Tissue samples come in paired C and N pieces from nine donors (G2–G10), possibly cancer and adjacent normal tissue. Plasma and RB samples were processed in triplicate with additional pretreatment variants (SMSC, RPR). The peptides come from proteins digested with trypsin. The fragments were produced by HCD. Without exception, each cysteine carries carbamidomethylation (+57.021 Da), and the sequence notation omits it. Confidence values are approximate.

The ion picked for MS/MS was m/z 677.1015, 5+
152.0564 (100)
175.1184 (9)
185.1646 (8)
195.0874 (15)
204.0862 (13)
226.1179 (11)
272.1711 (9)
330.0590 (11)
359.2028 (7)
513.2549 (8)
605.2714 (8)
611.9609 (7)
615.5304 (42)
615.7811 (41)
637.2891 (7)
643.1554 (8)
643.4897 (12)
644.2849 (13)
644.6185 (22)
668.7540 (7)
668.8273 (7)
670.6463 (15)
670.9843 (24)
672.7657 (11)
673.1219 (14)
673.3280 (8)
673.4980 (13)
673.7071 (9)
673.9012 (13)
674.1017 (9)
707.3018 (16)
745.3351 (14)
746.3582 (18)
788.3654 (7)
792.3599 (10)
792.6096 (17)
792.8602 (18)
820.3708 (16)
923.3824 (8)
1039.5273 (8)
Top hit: M(ox)PEDVTFSPQDETQTANHKPEEHPEENTK, 0.60
Fragment annotation: 605.2714 is y10++, 673.4980 is prec-H2O^5, 673.7071 is prec-NH3^5, 745.3351 is y19+++, 820.3708 is y21+++, 923.3824 is b8+